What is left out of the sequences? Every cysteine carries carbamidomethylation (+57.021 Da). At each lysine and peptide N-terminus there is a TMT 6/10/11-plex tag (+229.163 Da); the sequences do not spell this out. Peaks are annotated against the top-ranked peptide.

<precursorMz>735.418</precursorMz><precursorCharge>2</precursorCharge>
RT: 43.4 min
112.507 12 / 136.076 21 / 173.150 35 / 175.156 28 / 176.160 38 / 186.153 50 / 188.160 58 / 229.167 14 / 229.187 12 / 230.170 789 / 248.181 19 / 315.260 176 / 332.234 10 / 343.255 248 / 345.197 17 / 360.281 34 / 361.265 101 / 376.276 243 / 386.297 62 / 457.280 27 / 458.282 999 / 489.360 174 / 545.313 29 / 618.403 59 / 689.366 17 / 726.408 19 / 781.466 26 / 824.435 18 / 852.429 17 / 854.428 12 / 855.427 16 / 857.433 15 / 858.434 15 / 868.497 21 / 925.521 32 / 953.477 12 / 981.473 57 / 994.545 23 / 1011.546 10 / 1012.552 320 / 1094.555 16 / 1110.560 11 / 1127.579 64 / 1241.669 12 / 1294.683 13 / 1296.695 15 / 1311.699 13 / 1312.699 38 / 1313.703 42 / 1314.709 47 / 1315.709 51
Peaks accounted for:
- 376.276: y1 +K
- 489.360: y2 +L
- 618.403: y3 +E
- 781.466: y4 +Y
- 868.497: y5 +S
- 925.521: y6 +G
- 1012.552: y7 +S
- 1127.579: y8 +N(deam)
- 343.255: b1 +L
- 458.282: b2 +N(deam)
- 545.313: b3 +S
- 689.366: b5 +GS
- 852.429: b6 +Y
- 981.473: b7 +E
- 1094.555: b8 +L
- 994.545: y7-H2O
- 1110.560: y8-NH3
- 315.260: a1
- 824.435: a6
- 953.477: a7
- 726.408: precursor-H2O++
- 136.076: Imm-Y
- 230.170: intact tag
Sequences that fit:
  LN(deam)SGSYELK - confident
Formula: C60[13C]8H110N12[15N]2O21
Monoisotopic mass: 1468.8179 Da
Intensity explained: 81%
Bonds covered: 8 of 8
Source protein: Titin (Ttn, A2ASS6)
Position in protein: 28727-28735
Measured neutral mass: 1468.821 Da

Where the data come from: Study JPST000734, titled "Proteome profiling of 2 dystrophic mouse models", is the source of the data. Sample: Mus musculus. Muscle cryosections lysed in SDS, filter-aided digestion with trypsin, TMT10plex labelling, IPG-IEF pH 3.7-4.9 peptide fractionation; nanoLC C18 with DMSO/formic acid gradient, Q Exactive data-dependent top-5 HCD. Sample conditions: strain: C57BL/6 background; material: tibialis anterior muscle; health: mixed: healthy and Duchenne muscular dystrophy models; multiplexed genotypes: wild type, mdx, mdx52 (3 mice each); fraction: IEF fraction 24. enzyme=trypsin. Mass spectrometer Q Exactive, fragmentation HCD.